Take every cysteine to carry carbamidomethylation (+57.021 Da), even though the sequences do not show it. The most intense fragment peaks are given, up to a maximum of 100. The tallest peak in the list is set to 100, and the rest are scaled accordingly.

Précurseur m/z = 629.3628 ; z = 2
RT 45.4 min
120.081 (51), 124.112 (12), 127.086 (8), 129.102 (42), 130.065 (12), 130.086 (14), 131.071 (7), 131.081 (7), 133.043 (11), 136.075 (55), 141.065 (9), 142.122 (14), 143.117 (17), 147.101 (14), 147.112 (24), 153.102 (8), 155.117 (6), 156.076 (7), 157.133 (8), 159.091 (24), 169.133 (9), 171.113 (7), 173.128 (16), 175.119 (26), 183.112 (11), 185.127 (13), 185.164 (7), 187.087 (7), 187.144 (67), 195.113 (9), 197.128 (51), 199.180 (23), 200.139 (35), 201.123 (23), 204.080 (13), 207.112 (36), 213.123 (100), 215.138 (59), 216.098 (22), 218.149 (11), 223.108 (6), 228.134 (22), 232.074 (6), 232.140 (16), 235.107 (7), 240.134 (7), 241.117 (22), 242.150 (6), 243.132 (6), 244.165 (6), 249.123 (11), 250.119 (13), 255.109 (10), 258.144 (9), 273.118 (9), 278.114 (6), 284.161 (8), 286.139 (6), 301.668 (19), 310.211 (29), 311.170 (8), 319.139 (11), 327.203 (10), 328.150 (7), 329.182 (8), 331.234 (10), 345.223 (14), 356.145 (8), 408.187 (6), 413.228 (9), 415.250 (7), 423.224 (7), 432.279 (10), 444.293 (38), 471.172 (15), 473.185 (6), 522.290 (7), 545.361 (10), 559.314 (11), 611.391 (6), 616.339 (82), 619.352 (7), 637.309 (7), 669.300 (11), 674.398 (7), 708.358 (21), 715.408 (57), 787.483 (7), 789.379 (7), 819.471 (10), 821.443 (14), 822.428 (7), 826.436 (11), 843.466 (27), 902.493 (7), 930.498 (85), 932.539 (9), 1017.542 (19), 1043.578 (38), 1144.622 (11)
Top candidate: none found

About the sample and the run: The sample derives from Mus musculus. Sample conditions: material: prostate tissue small extracellular vesicles; extract: ultracentrifugation with iodixanol density cushion. Cleaved with trypsin. Instrument used: Q Exactive HF. Fragmentation used: HCD.